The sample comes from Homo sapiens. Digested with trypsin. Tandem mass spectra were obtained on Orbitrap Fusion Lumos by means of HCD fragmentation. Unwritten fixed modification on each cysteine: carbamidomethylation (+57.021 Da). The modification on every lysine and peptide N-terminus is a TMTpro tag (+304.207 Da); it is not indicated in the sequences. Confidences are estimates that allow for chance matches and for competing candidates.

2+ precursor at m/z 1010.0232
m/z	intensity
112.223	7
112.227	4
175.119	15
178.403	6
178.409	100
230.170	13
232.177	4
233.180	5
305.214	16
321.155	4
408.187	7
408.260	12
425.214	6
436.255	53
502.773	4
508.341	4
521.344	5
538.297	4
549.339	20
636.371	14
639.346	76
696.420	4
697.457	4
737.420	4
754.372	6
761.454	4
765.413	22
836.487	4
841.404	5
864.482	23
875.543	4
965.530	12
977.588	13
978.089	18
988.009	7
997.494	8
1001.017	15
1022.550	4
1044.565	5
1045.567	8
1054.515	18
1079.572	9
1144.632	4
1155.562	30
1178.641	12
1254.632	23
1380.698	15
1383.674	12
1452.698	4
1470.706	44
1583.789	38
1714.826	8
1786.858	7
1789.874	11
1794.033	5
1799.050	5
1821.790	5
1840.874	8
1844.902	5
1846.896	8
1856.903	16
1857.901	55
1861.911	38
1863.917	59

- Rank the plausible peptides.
  MISEVTGGVSDTISYR - 0.99

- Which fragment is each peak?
  175.119 [y1] | 425.214 [y3] | 538.297 [y4] | 639.346 [y5] | 754.372 [y6] | 841.404 [y7] | 997.494 [y9] | 1054.515 [y10] | 1155.562 [y11] | 1254.632 [y12] | 1383.674 [y13] | 1470.706 [y14] | 1583.789 [y15] | 436.255 [b1] | 549.339 [b2] | 636.371 [b3] | 765.413 [b4] | 864.482 [b5] | 965.530 [b6] | 1022.550 [b7] | 1079.572 [b8] | 1178.641 [b9] | 1380.698 [b11] | 321.155 [y2-17] | 408.187 [y3-17] | 1452.698 [y14-18] | 408.260 [a1] | 521.344 [a2] | 737.420 [a4] | 836.487 [a5] | 1001.017 [parent-18^2] | 305.214 [whole tag]

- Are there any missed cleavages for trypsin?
  It has none.

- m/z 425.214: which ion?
  The peak at m/z 425.214 belongs to y3, i.e. the last 3 residues (SYR), charge 1+.

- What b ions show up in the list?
  b1, b2, b3, b4, b5, b6, b7, b8, b9 and b11.